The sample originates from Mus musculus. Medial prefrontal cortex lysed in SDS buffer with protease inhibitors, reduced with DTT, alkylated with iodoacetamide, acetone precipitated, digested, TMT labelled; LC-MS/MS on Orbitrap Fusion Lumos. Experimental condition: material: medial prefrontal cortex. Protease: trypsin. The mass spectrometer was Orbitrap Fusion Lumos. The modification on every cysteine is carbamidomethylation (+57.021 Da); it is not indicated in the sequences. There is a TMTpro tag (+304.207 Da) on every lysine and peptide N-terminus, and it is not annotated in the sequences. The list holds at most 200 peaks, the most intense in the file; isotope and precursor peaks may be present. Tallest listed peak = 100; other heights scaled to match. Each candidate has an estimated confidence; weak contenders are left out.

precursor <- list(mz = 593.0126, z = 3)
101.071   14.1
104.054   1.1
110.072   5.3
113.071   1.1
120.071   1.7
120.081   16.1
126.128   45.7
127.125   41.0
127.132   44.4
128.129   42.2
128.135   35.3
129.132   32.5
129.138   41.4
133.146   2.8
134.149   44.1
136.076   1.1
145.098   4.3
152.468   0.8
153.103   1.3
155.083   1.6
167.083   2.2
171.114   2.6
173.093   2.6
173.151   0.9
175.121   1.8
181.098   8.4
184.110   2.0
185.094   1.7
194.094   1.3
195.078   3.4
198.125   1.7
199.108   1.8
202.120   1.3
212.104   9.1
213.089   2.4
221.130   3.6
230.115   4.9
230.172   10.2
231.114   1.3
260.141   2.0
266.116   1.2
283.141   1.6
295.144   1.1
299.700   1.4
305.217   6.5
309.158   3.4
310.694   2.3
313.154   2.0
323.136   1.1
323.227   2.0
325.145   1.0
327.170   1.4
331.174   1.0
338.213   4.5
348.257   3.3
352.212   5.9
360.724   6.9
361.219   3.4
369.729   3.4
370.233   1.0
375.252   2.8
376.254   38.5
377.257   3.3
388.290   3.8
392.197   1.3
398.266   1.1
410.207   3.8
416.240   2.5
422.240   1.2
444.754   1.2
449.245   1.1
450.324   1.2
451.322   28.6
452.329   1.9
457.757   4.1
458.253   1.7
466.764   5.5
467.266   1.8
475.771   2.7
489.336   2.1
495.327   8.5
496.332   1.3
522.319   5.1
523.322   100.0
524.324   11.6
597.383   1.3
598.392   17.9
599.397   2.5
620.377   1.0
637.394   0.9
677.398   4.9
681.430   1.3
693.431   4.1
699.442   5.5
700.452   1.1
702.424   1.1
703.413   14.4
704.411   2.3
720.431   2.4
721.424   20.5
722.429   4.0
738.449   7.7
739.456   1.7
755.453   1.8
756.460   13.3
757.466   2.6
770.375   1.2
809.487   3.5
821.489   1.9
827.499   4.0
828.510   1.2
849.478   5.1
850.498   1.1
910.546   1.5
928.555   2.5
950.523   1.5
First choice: AFPTQTAGTFK
Confidence: near certain, 99%
Could also be: none found
Mods: only the fixed ones; Elemental formula: C70[13C]14H131N15[15N]4O22; Protein's organism: Mus musculus
Matched peaks: 523.322 (b2); 126.128 (tag reporter); 127.132 (tag reporter); 134.149 (tag reporter); 128.129 (tag reporter); 129.138 (tag reporter); 127.125 (tag reporter); 376.254 (b1); 128.135 (tag reporter); 129.132 (tag reporter); 451.322 (y1); 721.424 (b4); 598.392 (y2); 120.081 (immonium F); 703.413 (b4-H2O); 101.071 (immonium Q); 756.460 (y4); 524.324 (b2 isotope); 212.104 (int. TQ-H2O); 495.327 (a2); 181.098 (int. PT-H2O); 738.449 (y4-H2O); 305.217 (whole tag); 699.442 (y3); 849.478 (b5); 230.115 (int. TQ); 145.098 (int. TA-CO); 693.431 (a4); 722.429 (b4 isotope); 827.499 (y5); 809.487 (y5-H2O); 309.158 (int. PTQ-H2O); 369.729 (y4-H2O++); 348.257 (a1); 377.257 (b1 isotope); 133.146 (tag reporter); 171.114 (int. PT-CO); 173.093 (int. TA); 757.466 (y4 isotope); 599.397 (y2 isotope); 928.555 (y6); 704.411 (b4-H2O isotope); 452.329 (y1 isotope); 821.489 (a5); 199.108 (int. PT); 739.456 (y4-H2O isotope); 155.083 (int. TA-H2O); 950.523 (b6); 299.700 (y2++); 327.170 (int. PTQ); 496.332 (a2 isotope); 681.430 (y3-H2O); 202.120 (int. TQ-CO); 620.377 (b3); 370.233 (y4-H2O++ isotope)